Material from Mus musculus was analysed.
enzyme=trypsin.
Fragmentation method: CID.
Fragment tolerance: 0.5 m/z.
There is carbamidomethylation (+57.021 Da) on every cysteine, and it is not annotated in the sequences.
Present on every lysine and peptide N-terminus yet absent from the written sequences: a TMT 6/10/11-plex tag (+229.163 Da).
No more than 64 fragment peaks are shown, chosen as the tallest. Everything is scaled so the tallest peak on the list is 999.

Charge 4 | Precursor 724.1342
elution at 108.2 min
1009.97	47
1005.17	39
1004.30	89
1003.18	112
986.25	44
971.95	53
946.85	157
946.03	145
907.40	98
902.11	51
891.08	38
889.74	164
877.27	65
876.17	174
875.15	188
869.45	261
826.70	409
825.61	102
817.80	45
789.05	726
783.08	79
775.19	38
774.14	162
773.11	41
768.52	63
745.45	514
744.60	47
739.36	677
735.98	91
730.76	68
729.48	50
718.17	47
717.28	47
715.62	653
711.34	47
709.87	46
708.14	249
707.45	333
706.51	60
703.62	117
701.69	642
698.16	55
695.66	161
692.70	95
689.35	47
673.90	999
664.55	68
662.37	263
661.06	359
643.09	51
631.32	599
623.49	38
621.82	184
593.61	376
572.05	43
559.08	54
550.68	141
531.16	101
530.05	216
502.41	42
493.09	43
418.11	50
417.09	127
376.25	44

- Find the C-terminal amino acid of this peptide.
  Arginine, i.e. R.

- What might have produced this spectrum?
  GNLEEENRHLLDQIQTLMLQNR
Posterior probability: 99%

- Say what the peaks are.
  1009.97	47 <b15^2>
1005.17	39 <none>
1004.30	89 <y8 isotope>
1003.18	112 <y8>
986.25	44 <y8-NH3>
971.95	53 <none>
946.85	157 <none>
946.03	145 <b14^2>
907.40	98 <none>
902.11	51 <none>
891.08	38 <none>
889.74	164 <b13^2>
877.27	65 <none>
876.17	174 <none>
875.15	188 <y7>
869.45	261 <none>
826.70	409 <none>
825.61	102 <b12^2 or y20-H2O^3>
817.80	45 <none>
789.05	726 <none>
783.08	79 <none>
775.19	38 <y6 isotope>
774.14	162 <y6>
773.11	41 <none>
768.52	63 <none>
745.45	514 <none>
744.60	47 <none>
739.36	677 <none>
735.98	91 <none>
730.76	68 <none>
729.48	50 <none>
718.17	47 <none>
717.28	47 <none>
715.62	653 <none>
711.34	47 <none>
709.87	46 <none>
708.14	249 <y17^3>
707.45	333 <b16^3>
706.51	60 <none>
703.62	117 <none>
701.69	642 <none>
698.16	55 <none>
695.66	161 <none>
692.70	95 <none>
689.35	47 <none>
673.90	999 <none>
664.55	68 <none>
662.37	263 <none>
661.06	359 <y5>
643.09	51 <none>
631.32	599 <none>
623.49	38 <none>
621.82	184 <none>
593.61	376 <none>
572.05	43 <none>
559.08	54 <none>
550.68	141 <b12^3>
531.16	101 <y4 isotope>
530.05	216 <y4>
502.41	42 <none>
493.09	43 <none>
418.11	50 <y3 isotope>
417.09	127 <y3>
376.25	44 <none>

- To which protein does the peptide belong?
  Girdin (Ccdc88a, Q5SNZ0), residues 1318 to 1339 (not unique: other genes encoding it, 1).